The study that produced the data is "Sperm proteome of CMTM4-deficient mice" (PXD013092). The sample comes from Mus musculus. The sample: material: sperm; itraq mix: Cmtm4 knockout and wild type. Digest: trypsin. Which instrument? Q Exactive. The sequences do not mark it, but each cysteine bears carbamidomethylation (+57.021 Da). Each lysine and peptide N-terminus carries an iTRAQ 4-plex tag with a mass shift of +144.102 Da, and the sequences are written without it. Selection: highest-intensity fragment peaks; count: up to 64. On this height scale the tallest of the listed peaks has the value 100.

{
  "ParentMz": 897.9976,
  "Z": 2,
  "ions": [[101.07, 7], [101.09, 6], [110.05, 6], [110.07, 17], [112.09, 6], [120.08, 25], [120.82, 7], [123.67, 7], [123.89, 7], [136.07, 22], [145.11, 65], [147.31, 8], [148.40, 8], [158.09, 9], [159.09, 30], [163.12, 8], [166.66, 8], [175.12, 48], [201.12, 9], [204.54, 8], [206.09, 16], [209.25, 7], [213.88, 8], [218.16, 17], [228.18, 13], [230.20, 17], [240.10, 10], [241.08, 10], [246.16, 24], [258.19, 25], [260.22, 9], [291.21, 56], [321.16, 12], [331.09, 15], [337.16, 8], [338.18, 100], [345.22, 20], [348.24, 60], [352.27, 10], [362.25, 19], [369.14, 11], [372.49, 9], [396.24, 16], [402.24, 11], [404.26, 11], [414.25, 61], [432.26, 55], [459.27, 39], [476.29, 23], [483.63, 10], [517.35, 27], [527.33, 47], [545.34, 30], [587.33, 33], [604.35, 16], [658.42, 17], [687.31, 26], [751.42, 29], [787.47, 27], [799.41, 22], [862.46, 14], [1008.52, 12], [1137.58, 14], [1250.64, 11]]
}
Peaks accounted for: 145.11 tag ion, 414.25 b3-18, 348.24 y2, 291.21 y1, 432.26 b3, 527.33 b4-18, 459.27 y3-17, 587.33 y4-17, 545.34 b4, 751.42 y5, 517.35 a4, 787.47 b6, 258.19 b1, 120.08 imm F, 476.29 y3, 345.22 b2, 658.42 b5, 230.20 a1, 604.35 y4, 862.46 y6-17, 1008.52 y7, 1250.64 y9, 404.26 a3, 201.12 int SL, 101.07 imm Q
Sequence: ISSLLEEQFQQGK
Est. probability: 0.99
Close rivals: none in contention
Chemical formula: C74[13C]6H131N19[15N]2O25
Calculated mass: 1793.9767 Da
Bond coverage: 11 of 12
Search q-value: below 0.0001
Taxon: Mus musculus
Measured neutral mass: 1793.981 Da